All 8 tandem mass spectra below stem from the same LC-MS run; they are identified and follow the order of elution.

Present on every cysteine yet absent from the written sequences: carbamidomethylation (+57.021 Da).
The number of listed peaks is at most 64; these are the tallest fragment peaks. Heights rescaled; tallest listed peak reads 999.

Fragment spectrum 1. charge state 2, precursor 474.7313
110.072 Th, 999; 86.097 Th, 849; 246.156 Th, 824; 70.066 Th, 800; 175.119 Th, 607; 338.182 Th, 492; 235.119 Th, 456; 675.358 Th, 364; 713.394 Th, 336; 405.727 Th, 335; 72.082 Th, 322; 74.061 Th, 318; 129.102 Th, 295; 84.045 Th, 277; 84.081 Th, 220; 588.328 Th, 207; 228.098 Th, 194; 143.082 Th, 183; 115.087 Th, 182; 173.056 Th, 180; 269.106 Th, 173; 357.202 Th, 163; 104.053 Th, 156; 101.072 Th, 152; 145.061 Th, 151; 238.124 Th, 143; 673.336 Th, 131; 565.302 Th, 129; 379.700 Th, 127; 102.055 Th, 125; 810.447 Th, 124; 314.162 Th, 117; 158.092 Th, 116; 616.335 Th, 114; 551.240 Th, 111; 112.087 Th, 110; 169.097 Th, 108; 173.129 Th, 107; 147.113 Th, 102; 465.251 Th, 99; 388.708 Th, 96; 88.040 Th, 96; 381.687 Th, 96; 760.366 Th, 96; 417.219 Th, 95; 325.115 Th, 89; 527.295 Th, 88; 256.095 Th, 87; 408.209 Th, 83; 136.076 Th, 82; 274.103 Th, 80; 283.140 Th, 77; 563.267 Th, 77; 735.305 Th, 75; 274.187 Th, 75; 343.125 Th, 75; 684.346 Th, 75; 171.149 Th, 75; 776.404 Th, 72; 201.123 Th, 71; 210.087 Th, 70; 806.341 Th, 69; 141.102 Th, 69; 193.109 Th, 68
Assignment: DGTSLHYR, confident
Calculated monoisotopic mass: 947.4461 Da; From protein: Hydrolase, alpha/beta fold family (MXAN_0158, Q1DFY2); Neutral mass: 947.448 Da; Residues the ladder does not order: L5-H6
Peak identities:
mz,ion
175.119,y1
338.182,y2
588.328,y4
675.358,y5
776.404,y6
388.708,y6²⁺
417.219,y7²⁺
173.056,b2
274.103,b3
158.092,y1-NH3
379.700,y6-H2O²⁺
408.209,y7-H2O²⁺
256.095,b3-H2O
343.125,b4-H2O
88.040,a1
145.061,a2
74.061,T immonium
86.097,L/I immonium
110.072,H immonium
112.087,R-NH3 immonium
136.076,Y immonium

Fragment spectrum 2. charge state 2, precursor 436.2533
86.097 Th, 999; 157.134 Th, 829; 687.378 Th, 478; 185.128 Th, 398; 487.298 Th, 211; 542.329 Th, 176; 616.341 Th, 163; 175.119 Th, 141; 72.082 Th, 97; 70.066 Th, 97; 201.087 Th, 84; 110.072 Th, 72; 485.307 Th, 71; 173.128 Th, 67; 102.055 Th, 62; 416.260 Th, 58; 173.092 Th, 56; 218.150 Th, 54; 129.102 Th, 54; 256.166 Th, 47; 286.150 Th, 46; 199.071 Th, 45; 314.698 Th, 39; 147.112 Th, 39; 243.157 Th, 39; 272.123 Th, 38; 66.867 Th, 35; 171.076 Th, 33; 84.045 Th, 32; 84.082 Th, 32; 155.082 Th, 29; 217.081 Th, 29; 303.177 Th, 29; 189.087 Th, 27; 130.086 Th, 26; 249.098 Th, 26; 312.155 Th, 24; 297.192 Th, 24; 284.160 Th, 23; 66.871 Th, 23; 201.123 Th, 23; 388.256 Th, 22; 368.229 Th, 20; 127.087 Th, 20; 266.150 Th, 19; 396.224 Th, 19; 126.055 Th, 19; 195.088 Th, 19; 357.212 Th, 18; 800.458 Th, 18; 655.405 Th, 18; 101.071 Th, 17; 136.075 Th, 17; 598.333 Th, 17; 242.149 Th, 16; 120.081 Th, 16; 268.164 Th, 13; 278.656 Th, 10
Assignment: ALAEALQR, confident
Calculated monoisotopic mass: 870.4923 Da; From protein: Serine hydroxymethyltransferase (glyA, Q1D345); Neutral mass: 870.492 Da; Residues the ladder does not order: none
Peak identities:
mz,ion
175.119,y1
303.177,y2
416.260,y3
487.298,y4
616.341,y5
687.378,y6
800.458,y7
185.128,b2
256.166,b3
286.150,y2-NH3
598.333,y5-H2O
157.134,a2
173.092,int AE-CO
201.087,int AE
242.149,int LQ
272.123,int AEA
84.045,E-H2O immonium
86.097,L/I immonium
101.071,Q immonium
102.055,E immonium

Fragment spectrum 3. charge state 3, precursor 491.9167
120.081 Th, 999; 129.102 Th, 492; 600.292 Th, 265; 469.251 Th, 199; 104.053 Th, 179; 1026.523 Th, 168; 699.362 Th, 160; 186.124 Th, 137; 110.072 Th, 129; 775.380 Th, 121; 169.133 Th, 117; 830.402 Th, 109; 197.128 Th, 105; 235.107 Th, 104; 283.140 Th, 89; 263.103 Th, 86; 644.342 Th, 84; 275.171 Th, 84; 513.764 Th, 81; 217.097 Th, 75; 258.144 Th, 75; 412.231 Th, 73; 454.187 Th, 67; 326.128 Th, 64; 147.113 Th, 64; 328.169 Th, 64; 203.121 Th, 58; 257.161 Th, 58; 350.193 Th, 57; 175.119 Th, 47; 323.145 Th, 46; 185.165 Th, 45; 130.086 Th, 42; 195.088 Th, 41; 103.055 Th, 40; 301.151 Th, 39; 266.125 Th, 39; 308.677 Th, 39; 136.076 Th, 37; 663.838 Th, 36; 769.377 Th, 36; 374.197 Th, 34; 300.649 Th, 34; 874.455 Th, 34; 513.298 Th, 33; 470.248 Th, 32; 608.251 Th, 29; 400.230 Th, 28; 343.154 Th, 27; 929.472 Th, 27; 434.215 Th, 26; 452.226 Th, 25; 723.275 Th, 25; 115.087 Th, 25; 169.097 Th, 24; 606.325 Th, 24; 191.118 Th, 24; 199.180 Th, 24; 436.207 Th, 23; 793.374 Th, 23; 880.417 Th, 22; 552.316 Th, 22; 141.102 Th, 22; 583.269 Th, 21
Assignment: FDGKPVMVMGHQK, confident
Calculated monoisotopic mass: 1472.7268 Da; From protein: Acetyl-coenzyme A carboxylase carboxyl transferase subunit alpha (accA, Q1D555); Neutral mass: 1472.728 Da; Residues the ladder does not order: G3-K4
Peak identities:
mz,ion
147.113,y1
275.171,y2
412.231,y3
469.251,y4
600.292,y5
300.649,y5²⁺
699.362,y6
830.402,y7
929.472,y8
1026.523,y9
513.764,y9²⁺
606.325,y11²⁺
663.838,y12²⁺
263.103,b2
644.342,b6
775.380,b7
874.455,b8
129.102,y1-H2O
130.086,y1-NH3
257.161,y2-H2O
258.144,y2-NH3
452.226,y4-NH3
583.269,y5-NH3
235.107,a2
169.133,int PV-CO
186.124,int GK
195.088,int GH
197.128,int PV
266.125,int HQ
301.151,int DGK
323.145,int GHQ
326.128,int MGH
328.169,int PVM
454.187,int MGHQ
104.053,M immonium
110.072,H immonium
120.081,F immonium

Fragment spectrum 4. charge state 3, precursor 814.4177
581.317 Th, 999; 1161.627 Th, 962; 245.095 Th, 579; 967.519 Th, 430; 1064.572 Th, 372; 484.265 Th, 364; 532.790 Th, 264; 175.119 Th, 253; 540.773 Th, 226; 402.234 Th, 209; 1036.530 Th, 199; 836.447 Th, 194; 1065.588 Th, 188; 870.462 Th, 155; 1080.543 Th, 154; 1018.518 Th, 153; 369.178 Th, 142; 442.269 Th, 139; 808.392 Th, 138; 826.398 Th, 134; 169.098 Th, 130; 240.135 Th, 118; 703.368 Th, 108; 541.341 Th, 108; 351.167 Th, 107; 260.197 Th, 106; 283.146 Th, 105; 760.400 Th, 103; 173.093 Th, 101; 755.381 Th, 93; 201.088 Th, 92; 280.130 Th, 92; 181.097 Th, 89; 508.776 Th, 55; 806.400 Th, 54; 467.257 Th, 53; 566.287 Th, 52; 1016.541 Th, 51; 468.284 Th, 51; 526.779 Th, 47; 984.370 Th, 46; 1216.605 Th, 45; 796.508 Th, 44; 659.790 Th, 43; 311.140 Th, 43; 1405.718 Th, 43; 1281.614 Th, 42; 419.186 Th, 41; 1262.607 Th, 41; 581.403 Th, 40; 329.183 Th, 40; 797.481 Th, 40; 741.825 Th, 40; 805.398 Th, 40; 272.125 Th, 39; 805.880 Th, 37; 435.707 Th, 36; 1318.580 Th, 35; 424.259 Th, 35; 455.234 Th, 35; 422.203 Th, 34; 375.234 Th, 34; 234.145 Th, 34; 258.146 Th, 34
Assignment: EAPAAEKEPLPM(+15.99)PPPPAQTAPASK, fairly confident
Calculated monoisotopic mass: 2440.2308 Da; From protein: PEGA domain-containing protein (MXAN_5743, Q1D0E3); Neutral mass: 2440.231 Da; Residues the ladder does not order: E1-A2, P3-A4, A5-E8, P9-L10, P11-M12, P16-A20, P21-A22, S23-K24
Peak identities:
mz,ion
234.145,y2
402.234,y4
870.462,y9
967.519,y10
484.265,y10²⁺
1064.572,y11
532.790,y11²⁺
1161.627,y12
581.317,y12²⁺
1405.718,y14
703.368,y14²⁺
201.088,b2
369.178,b4
826.398,b8
1036.530,b10
280.130,b3-H2O
351.167,b4-H2O
422.203,b5-H2O
808.392,b8-H2O
1018.518,b10-H2O
1262.607,b12-H2O
173.093,a2
169.098,int AP
240.135,int APA
245.095,int PM(+15.99)
258.146,int EK
272.125,int AAE
329.183,int AEK
455.234,int PLPM(+15.99)
468.284,int KEPL

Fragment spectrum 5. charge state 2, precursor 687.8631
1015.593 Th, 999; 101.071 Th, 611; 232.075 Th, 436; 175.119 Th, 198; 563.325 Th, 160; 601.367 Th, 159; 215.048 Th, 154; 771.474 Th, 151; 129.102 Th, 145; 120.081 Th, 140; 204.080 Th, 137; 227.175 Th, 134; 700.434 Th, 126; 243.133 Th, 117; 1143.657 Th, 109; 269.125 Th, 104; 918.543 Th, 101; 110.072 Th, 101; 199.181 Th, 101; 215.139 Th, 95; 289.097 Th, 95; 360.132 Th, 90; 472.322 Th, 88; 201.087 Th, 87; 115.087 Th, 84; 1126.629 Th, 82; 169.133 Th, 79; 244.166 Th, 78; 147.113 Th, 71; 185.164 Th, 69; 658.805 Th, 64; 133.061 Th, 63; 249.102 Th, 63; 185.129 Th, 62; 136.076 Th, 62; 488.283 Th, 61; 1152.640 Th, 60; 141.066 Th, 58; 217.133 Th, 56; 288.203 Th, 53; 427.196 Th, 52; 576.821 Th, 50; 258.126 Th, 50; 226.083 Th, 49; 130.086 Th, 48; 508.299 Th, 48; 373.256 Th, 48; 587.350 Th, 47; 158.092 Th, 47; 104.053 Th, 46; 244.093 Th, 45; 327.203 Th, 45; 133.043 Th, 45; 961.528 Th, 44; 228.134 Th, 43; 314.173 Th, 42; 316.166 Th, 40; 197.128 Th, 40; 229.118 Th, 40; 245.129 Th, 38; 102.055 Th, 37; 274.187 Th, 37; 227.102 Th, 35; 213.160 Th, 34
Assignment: ACQPFAVEVVVR, confident
Calculated monoisotopic mass: 1373.7126 Da; From protein: Phosphoribosylaminoimidazole-succinocarboxamide synthase (purC, Q1DAL4); Neutral mass: 1373.712 Da; Residues the ladder does not order: A1-C2
Peak identities:
mz,ion
175.119,y1
274.187,y2
373.256,y3
472.322,y4
601.367,y5
700.434,y6
771.474,y7
918.543,y8
1015.593,y9
508.299,y9²⁺
1143.657,y10
232.075,b2
360.132,b3
158.092,y1-NH3
1126.629,y10-NH3
563.325,y10-H2O²⁺
204.080,a2
217.133,int PF-CO
229.118,int VE
245.129,int PF
289.097,int CQ
316.166,int PFA
101.071,Q immonium
102.055,E immonium
120.081,F immonium
133.043,C(cam) immonium

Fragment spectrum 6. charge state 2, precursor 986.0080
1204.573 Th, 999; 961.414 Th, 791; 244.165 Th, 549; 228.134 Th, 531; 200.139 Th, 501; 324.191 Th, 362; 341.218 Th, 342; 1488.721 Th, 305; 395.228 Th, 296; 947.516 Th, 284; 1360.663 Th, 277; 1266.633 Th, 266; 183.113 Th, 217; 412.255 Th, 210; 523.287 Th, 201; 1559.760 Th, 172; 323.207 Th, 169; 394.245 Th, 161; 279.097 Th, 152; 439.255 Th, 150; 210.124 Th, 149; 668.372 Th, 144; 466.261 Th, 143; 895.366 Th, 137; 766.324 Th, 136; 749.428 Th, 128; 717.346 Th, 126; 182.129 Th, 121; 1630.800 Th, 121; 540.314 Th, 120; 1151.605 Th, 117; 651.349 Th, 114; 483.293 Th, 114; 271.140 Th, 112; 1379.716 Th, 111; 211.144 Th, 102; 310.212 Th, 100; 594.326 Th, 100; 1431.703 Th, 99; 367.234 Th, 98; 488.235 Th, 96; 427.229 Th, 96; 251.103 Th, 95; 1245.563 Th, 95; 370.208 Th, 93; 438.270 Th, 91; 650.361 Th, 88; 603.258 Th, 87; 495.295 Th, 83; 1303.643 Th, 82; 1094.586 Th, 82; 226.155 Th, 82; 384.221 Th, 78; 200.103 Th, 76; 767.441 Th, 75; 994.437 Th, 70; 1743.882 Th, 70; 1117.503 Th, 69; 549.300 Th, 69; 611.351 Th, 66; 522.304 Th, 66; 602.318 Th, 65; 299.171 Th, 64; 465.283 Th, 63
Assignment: QVLAAGAGVPLVEYDEDPK, confident
Calculated monoisotopic mass: 1969.9997 Da; From protein: Protein translocase subunit SecA (secA, Q1D1H8); Neutral mass: 1970.001 Da; Residues the ladder does not order: Q1-V2, P10-L11, E16-D17, P18-K19
Peak identities:
mz,ion
244.165,y2
488.235,y4
603.258,y5
766.324,y6
895.366,y7
994.437,y8
1204.573,y10
1303.643,y11
1360.663,y12
1431.703,y13
1488.721,y14
1559.760,y15
1630.800,y16
1743.882,y17
228.134,b2
341.218,b3
412.255,b4
483.293,b5
540.314,b6
611.351,b7
668.372,b8
767.441,b9
226.155,y2-H2O
210.124,b2-H2O
323.207,b3-H2O
324.191,b3-NH3
394.245,b4-H2O
395.228,b4-NH3
465.283,b5-H2O
522.304,b6-H2O
523.287,b6-NH3
594.326,b7-NH3
650.361,b8-H2O
651.349,b8-NH3
749.428,b9-H2O
200.139,a2
200.103,int AAG
211.144,int PL
251.103,int YD-CO
271.140,int AAGA
279.097,int YD
310.212,int VPL
367.234,int GVPL
439.255,int PLVE
602.318,int PLVEY
717.346,int PLVEYD

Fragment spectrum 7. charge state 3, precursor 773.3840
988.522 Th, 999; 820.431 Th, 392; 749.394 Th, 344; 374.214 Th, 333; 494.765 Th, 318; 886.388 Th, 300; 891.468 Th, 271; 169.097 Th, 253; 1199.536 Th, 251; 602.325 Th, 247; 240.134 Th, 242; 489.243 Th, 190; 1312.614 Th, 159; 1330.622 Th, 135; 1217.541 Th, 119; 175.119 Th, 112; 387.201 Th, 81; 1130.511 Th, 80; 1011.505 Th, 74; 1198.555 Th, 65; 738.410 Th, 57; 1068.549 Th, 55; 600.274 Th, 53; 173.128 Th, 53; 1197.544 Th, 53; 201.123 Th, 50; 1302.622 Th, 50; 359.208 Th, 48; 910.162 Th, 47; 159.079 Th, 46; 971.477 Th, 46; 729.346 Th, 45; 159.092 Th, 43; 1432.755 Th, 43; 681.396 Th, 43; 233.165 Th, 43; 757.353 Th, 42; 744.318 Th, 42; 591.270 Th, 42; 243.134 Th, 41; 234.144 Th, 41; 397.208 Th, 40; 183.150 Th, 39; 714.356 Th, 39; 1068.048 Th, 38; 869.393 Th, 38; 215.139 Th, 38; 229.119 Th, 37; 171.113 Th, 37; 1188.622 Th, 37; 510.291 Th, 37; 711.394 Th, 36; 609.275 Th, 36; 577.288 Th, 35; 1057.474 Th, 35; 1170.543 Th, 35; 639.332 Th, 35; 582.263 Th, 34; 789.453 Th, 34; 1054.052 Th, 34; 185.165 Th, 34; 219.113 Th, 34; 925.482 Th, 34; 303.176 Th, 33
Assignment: AASTTTSHEPFSLPAAFIDAGAR, confident
Calculated monoisotopic mass: 2317.1339 Da; From protein: Tetratricopeptide repeat protein (MXAN_0945, Q1DDR7); Neutral mass: 2317.130 Da; Residues the ladder does not order: A1-H8, P10-F11, G21-A22
Peak identities:
mz,ion
175.119,y1
303.176,y3
374.214,y4
489.243,y5
602.325,y6
749.394,y7
820.431,y8
891.468,y9
988.522,y10
494.765,y10²⁺
1432.755,y14
757.353,b8
886.388,b9
1130.511,b11
1217.541,b12
609.275,b12²⁺
1330.622,b13
1199.536,b12-H2O
600.274,b12-H2O²⁺
1312.614,b13-H2O
169.097,int PA
173.128,int SL-CO
201.123,int SL
219.113,int AF
229.119,int ID
240.134,int PAA
387.201,int PAAF

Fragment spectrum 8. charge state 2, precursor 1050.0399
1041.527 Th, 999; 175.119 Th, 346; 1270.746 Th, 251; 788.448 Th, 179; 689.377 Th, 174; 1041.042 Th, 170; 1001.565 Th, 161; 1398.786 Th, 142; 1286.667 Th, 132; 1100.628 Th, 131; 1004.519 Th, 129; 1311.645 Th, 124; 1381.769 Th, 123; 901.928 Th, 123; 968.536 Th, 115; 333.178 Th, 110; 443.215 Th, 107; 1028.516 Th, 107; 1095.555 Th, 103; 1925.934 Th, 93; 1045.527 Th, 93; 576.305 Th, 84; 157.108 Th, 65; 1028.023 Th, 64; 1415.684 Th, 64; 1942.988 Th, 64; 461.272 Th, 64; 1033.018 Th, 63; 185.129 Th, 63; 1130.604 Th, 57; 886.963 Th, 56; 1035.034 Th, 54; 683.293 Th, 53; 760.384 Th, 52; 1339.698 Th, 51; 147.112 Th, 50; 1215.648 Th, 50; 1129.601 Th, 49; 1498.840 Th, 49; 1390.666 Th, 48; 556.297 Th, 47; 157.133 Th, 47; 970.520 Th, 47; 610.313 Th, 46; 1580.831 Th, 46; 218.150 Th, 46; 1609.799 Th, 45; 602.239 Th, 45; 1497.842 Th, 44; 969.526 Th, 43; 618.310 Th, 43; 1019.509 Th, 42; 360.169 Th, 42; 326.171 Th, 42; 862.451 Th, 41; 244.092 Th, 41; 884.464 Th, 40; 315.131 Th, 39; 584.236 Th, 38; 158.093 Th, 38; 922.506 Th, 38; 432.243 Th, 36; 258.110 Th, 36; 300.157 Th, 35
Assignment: RNFTGLVSEQSLYNLMAR, fairly confident
Calculated monoisotopic mass: 2098.0630 Da; From protein: Oxidoreductase aldo/keto reductase family (MXAN_0678, Q1DEH7); Neutral mass: 2098.065 Da; Residues the ladder does not order: N2-T4, G5-L6, S8-E9, Q10-S11, L12-N14, L15-A17
Peak identities:
mz,ion
175.119,y1
1095.555,y9
1311.645,y11
1580.831,y14
1942.988,y17
689.377,b6
788.448,b7
1004.519,b9
610.313,b11²⁺
1609.799,b14
157.108,y1-H2O
158.093,y1-NH3
360.169,y3-NH3
1925.934,y17-NH3
1041.042,prec-H2O²⁺
1041.527,prec-NH3²⁺
258.110,int EQ

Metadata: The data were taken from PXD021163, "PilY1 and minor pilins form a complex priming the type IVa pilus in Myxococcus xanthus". The origin of the sample is Myxococcus xanthus DK 1622. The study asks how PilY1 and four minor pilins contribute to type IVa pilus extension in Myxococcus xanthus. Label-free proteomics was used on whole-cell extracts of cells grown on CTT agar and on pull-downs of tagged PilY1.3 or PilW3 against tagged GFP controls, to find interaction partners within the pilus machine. Peptides were generated by digestion with trypsin. Tandem mass spectra were obtained on Q Exactive.